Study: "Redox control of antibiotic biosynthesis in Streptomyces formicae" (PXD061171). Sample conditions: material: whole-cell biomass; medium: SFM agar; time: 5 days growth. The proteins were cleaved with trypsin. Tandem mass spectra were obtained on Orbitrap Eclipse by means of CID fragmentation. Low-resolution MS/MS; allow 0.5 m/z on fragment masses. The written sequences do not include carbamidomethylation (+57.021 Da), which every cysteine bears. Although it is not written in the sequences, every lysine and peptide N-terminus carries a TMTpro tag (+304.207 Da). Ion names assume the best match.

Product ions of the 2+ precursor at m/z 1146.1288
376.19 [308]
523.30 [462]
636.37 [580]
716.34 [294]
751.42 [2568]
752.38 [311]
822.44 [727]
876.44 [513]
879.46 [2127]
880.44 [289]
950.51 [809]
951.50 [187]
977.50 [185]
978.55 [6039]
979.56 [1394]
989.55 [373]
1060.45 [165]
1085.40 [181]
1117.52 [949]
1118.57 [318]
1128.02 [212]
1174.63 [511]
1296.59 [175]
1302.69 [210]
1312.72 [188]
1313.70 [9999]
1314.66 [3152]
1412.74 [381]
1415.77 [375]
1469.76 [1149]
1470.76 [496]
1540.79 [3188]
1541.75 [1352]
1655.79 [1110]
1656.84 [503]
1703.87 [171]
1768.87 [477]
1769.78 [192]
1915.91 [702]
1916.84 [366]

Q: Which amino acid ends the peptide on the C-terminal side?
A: Arginine, i.e. R.

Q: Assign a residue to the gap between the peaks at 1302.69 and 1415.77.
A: The interval measures 113.08 and matches leucine or isoleucine (L/I), residue mass 113.08.

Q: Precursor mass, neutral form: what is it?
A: 2290.243 Da, where the mass equals 2 times (m/z − 1.00728).

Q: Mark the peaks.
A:
m/z 716.34: y8
m/z 876.44: y9
m/z 989.55: y10
m/z 1117.52: y12
m/z 1313.70: y14
m/z 1412.74: y15
m/z 1469.76: y16
m/z 1540.79: y17
m/z 1655.79: y18
m/z 1768.87: y19
m/z 376.19: b1
m/z 523.30: b2
m/z 636.37: b3
m/z 751.42: b4
m/z 822.44: b5
m/z 879.46: b6
m/z 978.55: b7
m/z 1174.63: b9
m/z 1302.69: b11
m/z 1415.77: b12
m/z 1703.87: b15
m/z 1296.59: y14-NH3
m/z 950.51: a7
m/z 752.38: b4 M+1
m/z 880.44: b6 M+1
m/z 979.56: b7 M+1
m/z 1118.57: y12 M+1
m/z 1314.66: y14 M+1
m/z 1470.76: y16 M+1
m/z 1541.75: y17 M+1
m/z 1656.84: y18 M+1
m/z 1769.78: y19 M+1

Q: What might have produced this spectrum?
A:
1. AFLDAGVPVGAICGATAGLAR (very strong)

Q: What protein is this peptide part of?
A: ThiJ/PfpI family protein (KY5_4272c, A0A291QBW5), residues 91 to 111.

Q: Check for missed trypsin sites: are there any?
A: No missed cleavages.

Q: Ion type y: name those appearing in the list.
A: y8, y9, y10, y12, y14, y15, y16, y17, y18 and y19.